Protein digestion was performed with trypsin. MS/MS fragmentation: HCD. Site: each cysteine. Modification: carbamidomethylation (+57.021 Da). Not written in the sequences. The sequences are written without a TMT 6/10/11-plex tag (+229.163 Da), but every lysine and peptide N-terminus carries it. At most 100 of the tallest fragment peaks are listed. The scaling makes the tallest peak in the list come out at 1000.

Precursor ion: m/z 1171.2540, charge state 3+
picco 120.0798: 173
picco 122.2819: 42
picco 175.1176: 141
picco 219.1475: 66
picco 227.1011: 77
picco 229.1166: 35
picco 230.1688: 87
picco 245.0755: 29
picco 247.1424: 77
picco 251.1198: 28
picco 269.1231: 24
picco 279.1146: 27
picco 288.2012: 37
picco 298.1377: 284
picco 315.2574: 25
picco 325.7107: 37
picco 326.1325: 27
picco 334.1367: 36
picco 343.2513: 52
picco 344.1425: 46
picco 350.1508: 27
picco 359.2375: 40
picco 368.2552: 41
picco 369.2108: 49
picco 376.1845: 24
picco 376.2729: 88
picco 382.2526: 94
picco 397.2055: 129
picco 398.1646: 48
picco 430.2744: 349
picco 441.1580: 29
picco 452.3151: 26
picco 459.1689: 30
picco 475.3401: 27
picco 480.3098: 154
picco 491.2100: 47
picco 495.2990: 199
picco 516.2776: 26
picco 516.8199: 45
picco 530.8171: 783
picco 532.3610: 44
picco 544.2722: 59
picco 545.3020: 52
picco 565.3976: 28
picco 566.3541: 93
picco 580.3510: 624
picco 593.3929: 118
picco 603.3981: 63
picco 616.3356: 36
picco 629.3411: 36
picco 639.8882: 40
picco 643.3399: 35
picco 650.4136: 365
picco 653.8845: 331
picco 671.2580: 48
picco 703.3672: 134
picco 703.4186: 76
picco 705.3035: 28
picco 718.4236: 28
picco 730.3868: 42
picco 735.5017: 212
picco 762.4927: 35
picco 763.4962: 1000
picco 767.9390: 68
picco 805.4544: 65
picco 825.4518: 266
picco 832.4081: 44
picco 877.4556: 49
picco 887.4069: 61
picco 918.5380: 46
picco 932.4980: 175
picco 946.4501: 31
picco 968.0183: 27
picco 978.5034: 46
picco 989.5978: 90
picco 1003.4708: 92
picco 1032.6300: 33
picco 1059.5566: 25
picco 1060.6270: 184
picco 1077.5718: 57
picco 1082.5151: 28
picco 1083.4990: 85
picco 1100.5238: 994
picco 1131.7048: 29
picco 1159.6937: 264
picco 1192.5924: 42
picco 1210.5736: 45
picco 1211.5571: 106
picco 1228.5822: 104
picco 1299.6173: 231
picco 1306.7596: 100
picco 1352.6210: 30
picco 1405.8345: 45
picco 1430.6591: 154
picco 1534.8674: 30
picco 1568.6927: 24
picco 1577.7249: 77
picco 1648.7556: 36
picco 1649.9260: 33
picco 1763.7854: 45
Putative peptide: LHLGIPEAVFVEDVDAFMAQPGNESADAALR
Conf.: 99%
Other candidates: -
Modified residues: only the fixed ones; Monoisotopic mass: 3510.7656 Da; Precursor mass error: -7.2 ppm; Backbone bonds with an ion: 29 of 30; Observed mass: 3510.740 Da
Fragment ions: 175.1176 [y1 +R]; 288.2012 [y2 +L]; 359.2375 [y3 +A]; 430.2744 [y4 +A]; 545.3020 [y5 +D]; 616.3356 [y6 +A]; 703.3672 [y7 +S]; 832.4081 [y8 +E]; 946.4501 [y9 +N]; 1003.4708 [y10 +G]; 1100.5238 [y11 +P]; 1228.5822 [y12 +Q]; 1299.6173 [y13 +A]; 1430.6591 [y14 +M]; 1577.7249 [y15 +F]; 1648.7556 [y16 +A]; 1763.7854 [y17 +D]; 343.2513 [b1 +L]; 480.3098 [b2 +H]; 593.3929 [b3 +L]; 650.4136 [b4 +G]; 325.7107 [b4^2+]; 763.4962 [b5 +I]; 382.2526 [b5^2+]; 989.5978 [b7 +PE]; 495.2990 [b7^2+]; 1060.6270 [b8 +A]; 530.8171 [b8^2+]; 1159.6937 [b9 +V]; 580.3510 [b9^2+]; 1306.7596 [b10 +F]; 653.8845 [b10^2+]; 1405.8345 [b11 +V]; 703.4186 [b11^2+]; 1534.8674 [b12 +E]; 767.9390 [b12^2+]; 825.4518 [b13^2+ +D]; 932.4980 [b15^2+ +VD]; 968.0183 [b16^2+ +A]; 1082.5151 [y11-18]; 1083.4990 [y11-17]; 1210.5736 [y12-18]; 1211.5571 [y12-17]; 315.2574 [a1]; 452.3151 [a2]; 565.3976 [a3]; 735.5017 [a5]; 1032.6300 [a8]; 1131.7048 [a9]; 219.1475 [int(VF-28)]; 227.1011 [int(PE)]; 229.1166 [int(VE)]; 245.0755 [int(ED)]; 247.1424 [int(VF)]; 251.1198 [int(FM-28)]; 269.1231 [int(PGN)]; 279.1146 [int(FM)]; 298.1377 [int(PEA)]; 326.1325 [int(VED-18)]; 334.1367 [int(DAF)]; 344.1425 [int(VED)]; 350.1508 [int(AFM)]; 376.1845 [int(FVE)]; 397.2055 [int(GIPE)]; 398.1646 [int(PGNE)]; 459.1689 [int(EDVD)]; 491.2100 [int(FVED)]; 544.2722 [int(PEAVF)]; 643.3399 [int(PEAVFV)]; 120.0798 [imm F]; 230.1688 [whole tag]